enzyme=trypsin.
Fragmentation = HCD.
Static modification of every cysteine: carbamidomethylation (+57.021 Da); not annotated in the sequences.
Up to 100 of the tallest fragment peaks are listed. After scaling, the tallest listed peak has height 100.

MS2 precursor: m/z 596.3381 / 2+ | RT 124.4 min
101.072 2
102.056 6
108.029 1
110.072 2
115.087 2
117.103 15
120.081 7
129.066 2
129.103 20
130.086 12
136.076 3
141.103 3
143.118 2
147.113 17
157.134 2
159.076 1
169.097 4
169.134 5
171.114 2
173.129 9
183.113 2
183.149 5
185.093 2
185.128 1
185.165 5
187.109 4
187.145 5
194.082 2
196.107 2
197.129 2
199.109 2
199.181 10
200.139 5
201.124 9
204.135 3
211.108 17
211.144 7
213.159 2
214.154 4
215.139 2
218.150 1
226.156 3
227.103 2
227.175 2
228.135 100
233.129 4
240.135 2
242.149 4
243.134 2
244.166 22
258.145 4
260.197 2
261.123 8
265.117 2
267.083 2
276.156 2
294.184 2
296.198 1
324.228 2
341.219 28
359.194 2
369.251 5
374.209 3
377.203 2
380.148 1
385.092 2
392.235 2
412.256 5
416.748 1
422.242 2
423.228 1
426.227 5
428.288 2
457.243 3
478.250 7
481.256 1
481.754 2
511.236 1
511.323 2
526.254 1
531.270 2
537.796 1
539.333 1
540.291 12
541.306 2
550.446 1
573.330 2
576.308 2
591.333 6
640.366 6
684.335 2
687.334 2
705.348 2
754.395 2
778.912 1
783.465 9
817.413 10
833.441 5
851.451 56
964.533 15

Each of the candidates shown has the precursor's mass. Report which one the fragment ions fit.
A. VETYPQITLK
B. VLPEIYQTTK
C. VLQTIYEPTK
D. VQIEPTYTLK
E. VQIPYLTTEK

It's E: VQIPYLTTEK. The b and y ions that match come to 2 for A, 2 for B, 5 for C, 7 for D and 11 for E.

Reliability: 0.99
Fragment annotation: 147.113 = y1, 276.156 = y2, 377.203 = y3, 478.250 = y4, 591.333 = y5, 754.395 = y6, 851.451 = y7, 426.227 = y7^2, 964.533 = y8, 228.135 = b2, 341.219 = b3, 129.103 = y1-18, 130.086 = y1-17, 258.145 = y2-18, 359.194 = y3-18, 573.330 = y5-18, 833.441 = y7-18, 537.796 = y9-18^2, 211.108 = b2-17, 200.139 = a2, 183.149 = int. IP-28, 187.145 = int. LT-28, 197.129 = int. LT-18, 211.144 = int. IP, 214.154 = int. QI-28, 215.139 = int. LT, 233.129 = int. PY-28, 242.149 = int. QI, 261.123 = int. PY, 374.209 = int. IPY, 705.348 = int. PYLTTE, 101.072 = Q immonium, 102.056 = E immonium, 136.076 = Y immonium